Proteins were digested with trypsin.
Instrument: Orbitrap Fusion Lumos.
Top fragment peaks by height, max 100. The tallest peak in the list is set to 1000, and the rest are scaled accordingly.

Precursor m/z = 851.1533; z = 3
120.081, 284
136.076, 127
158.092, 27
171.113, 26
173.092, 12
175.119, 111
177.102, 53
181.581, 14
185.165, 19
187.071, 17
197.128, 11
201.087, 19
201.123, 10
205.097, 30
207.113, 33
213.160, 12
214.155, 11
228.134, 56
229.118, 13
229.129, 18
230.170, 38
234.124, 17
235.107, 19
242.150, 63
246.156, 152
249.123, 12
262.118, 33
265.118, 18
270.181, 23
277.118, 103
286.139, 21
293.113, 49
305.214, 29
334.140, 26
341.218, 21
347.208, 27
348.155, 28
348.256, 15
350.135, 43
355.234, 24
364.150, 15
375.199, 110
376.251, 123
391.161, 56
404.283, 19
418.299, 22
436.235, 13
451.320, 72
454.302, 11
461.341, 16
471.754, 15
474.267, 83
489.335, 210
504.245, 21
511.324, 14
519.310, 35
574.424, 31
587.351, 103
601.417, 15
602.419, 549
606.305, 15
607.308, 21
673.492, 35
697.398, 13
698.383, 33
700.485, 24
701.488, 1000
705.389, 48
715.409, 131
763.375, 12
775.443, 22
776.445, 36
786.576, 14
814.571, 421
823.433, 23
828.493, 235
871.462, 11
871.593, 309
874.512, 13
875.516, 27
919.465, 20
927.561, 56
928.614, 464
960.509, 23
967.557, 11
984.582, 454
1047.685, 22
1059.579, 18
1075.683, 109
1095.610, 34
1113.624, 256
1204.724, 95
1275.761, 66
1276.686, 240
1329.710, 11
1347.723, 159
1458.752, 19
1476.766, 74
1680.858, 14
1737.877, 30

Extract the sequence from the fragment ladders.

A neutral mass of 2550.438 Da follows from the precursor at m/z 851.1533 with charge 3+.

y ions read from the C-terminal end; the starting point is water plus a proton (19.018):
y1 175.119: +156.101 = R
y2 246.156: +71.037 = A
y3 375.199: +129.043 = E
y4 474.267: +99.068 = V
y5 587.351: +113.084 = L/I
y6 715.409: +128.058 = Q
y7 828.493: +113.084 = L/I
y8 927.561: +99.068 = V
y9 984.582: +57.021 = G
y10 1113.624: +129.042 = E
y11 1276.686: +163.062 = Y
y12 1347.723: +71.037 = A
y13 1476.766: +129.043 = E
y15 1680.858: +204.092 = a mass that would fit F + G
y16 1737.877: +57.019 = G
The whole peptide (MH+) lies 813.57 above the last y ion, matching a stretch that the mass alone does not identify

Take a proton (1.007) as the start and read the b series from the N-terminus:
b1 376.251: +375.244 = A with the terminal +304.21
b2 489.335: +113.084 = L/I
b3 602.419: +113.084 = L/I
b4 701.488: +99.069 = V
b5 814.571: +113.083 = L/I
b6 871.593: +57.022 = G
b7 928.614: +57.021 = G
b8 1075.683: +147.069 = F
b9 1204.724: +129.041 = E
b10 1275.761: +71.037 = A

It matches (tmtpro)-ALLVIGGFEAYEGVLQLVEAR, which is 2550.438 Da by calculation. Caveat: nothing in these steps tells L from I.

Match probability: 0.99
Marked peaks: Imm-F at 120.081 | Imm-Y at 136.076 | y1-NH3 at 158.092 | int. IG at 171.113 | int. EA-CO at 173.092 | y1 at 175.119 | int. GF-CO at 177.102 | int. LV-CO at 185.165 | int. EG at 187.071 | int. EA at 201.087 | int. VE-CO at 201.123 | int. GF at 205.097 | int. AY-CO at 207.113 | int. LV at 213.160 | int. LQ-CO at 214.155 | int. IGG at 228.134 | int. VE at 229.118 | y2-NH3 at 229.129 | int. AY at 235.107 | int. LQ at 242.150 | y2 at 246.156 | int. FE-CO at 249.123 | int. GGF at 262.118 | int. YE-CO at 265.118 | int. VIG at 270.181 | int. FE at 277.118 | int. EGV at 286.139 | int. YE at 293.113 | cleaved tag at 305.214 | int. GFE at 334.140 | int. VLQ at 341.218 | int. FEA at 348.155 | a1 at 348.256 | int. YEG at 350.135 | int. LQL at 355.234 | int. EAY at 364.150 | y3 at 375.199 | b1 at 376.251 | int. GGFE at 391.161 | int. VLQL at 454.302 | a2 at 461.341 | y4 at 474.267 | b2 at 489.335 | a3 at 574.424 | y5 at 587.351 | b3 at 602.419 | a4 at 673.492 | y6-H2O at 697.398 | y6-NH3 at 698.383 | b4 at 701.488 | y6 at 715.409 | a5 at 786.576 | b5 at 814.571 | y7 at 828.493 | b6 at 871.593 | y8 at 927.561 | b7 at 928.614 | y9-NH3 at 967.557 | y9 at 984.582 | a8 at 1047.685 | b8 at 1075.683 | y10-H2O at 1095.610 | y10 at 1113.624 | b9 at 1204.724 | b10 at 1275.761 | y11 at 1276.686 | y12-H2O at 1329.710 | y12 at 1347.723 | y13-H2O at 1458.752 | y13 at 1476.766 | y15 at 1680.858 | y16 at 1737.877